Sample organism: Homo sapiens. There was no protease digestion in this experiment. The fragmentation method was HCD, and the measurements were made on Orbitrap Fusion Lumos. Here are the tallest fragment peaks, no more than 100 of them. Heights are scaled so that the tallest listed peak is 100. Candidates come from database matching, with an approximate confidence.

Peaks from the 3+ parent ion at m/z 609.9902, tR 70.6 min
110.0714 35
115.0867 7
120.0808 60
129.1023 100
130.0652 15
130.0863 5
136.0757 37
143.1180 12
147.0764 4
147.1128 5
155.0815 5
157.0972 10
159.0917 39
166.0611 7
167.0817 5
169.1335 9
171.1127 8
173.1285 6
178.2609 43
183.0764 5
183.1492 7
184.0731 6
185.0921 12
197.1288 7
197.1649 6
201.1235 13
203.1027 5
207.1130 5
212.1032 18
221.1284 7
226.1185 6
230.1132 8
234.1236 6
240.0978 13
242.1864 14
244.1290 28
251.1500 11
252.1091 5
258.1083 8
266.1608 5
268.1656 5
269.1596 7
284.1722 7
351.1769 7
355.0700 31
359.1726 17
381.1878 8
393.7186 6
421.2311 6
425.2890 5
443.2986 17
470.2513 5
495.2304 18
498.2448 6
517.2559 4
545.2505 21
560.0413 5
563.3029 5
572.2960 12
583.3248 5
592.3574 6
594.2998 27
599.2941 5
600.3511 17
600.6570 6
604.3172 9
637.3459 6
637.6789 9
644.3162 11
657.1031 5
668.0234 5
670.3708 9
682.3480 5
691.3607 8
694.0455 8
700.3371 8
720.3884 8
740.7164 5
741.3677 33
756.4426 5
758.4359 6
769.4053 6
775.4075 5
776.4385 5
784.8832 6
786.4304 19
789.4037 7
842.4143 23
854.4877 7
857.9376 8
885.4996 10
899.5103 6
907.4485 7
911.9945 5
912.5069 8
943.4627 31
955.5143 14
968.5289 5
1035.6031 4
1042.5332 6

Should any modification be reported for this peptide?
Modifications to report: none.

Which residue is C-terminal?
Glutamine (Q)

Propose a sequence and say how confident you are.
KIPNFWVTTFVNHPQ
Est. probability: 99%

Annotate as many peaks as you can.
- immonium H, 110.0714
- immonium F, 120.0808
- y1, 147.0764
- immonium W, 159.0917
- y2-H2O, 226.1185
- b2, 242.1864
- y2, 244.1290
- internal-VNH, 351.1769
- internal-PNF, 359.1726
- y3, 381.1878
- b6++, 393.7186
- y4, 495.2304
- internal-FVNH, 498.2448
- internal-PNFW, 545.2505
- b5-NH3, 583.3248
- y5, 594.2998
- b5, 600.3511
- parent-NH3+++, 604.3172
- internal-PNFWV, 644.3162
- y6, 741.3677
- a6, 758.4359
- b6-NH3, 769.4053
- y13-H2O++, 784.8832
- b6, 786.4304
- y7, 842.4143
- b7, 885.4996
- y8, 943.4627
- b8-H2O, 968.5289
- y9, 1042.5332

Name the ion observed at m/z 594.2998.
At m/z 594.2998 the ion is y5, which denotes the last 5 residues (VNHPQ), charge 1+.

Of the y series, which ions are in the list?
y1, y2, y3, y4, y5, y6, y7, y8 and y9.

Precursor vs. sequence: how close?
The deviation from the calculated m/z of 609.9895 is +1.1 ppm.